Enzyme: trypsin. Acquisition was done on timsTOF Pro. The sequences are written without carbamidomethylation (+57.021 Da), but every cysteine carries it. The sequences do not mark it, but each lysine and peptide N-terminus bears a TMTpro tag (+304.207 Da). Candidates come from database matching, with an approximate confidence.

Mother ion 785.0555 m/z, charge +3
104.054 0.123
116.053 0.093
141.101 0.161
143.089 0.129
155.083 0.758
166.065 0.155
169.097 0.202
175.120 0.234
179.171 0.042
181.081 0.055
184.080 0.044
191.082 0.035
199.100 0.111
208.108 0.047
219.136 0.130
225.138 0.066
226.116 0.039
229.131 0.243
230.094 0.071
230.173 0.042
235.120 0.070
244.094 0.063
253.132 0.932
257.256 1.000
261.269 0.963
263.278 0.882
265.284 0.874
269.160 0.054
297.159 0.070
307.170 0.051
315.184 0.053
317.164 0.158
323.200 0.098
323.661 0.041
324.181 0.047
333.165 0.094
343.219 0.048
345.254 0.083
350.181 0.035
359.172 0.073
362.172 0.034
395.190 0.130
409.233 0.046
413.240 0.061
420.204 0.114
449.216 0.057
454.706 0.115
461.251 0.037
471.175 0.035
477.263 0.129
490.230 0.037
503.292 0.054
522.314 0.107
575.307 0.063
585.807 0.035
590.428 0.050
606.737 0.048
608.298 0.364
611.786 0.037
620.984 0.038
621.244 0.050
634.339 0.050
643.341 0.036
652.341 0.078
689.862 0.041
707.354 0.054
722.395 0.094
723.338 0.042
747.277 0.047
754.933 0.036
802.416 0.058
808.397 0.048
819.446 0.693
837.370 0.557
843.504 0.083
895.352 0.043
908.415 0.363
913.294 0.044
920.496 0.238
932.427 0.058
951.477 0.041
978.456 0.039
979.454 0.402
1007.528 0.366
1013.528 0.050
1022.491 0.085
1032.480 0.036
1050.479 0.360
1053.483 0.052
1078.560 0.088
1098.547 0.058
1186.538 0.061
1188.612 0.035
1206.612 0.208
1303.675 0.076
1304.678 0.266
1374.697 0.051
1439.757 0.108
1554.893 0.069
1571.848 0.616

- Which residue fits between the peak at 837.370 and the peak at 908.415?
  Delta = 71.045; match: alanine (A) (residue mass 71.037).

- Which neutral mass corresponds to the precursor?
  Neutral mass: 2352.145 Da; formula: (m/z − 1.00728) × 3.

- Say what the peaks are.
  175.12 (y1+ +R), 409.23 (y3+ +PH), 522.31 (y4+ +L), 722.40 (y6+ +AE), 819.45 (y7+ +P), 920.50 (y8+ +T), 1007.53 (y9+ +S), 1078.56 (y10+ +A), 575.31 (y11++ +A), 1206.61 (y12+ +G), 1303.68 (y13+ +P), 652.34 (y13++), 1374.70 (y14+ +A), 477.26 (b2+ +DG), 608.30 (b3+ +M), 837.37 (b6+ +GGD), 908.42 (b7+ +A), 979.45 (b8+ +A), 1050.48 (b9+ +A), 634.34 (y5-NH3+), 802.42 (y7-NH3+), 1188.61 (y12-H2O+), 643.34 (y13-H2O++), 1032.48 (b9-H2O+), 1186.54 (b11-H2O+), 1022.49 (a9+), 244.09 (int. GDA), 104.05 (imm(M))

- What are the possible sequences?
  DGMGGDAAAPGAASTPAELPHR (99%)

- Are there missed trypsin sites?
  No.

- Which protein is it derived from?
  Lectin, mannose-binding, 1 (Lman1, A0A8C2LZ98), residues 31 to 52.

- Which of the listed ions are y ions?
  y1, y3, y4, y6, y7, y8, y9, y10, y11, y12, y13 and y14.

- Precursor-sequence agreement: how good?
  By calculation the m/z is 785.0557, which means an error of -0.3 ppm.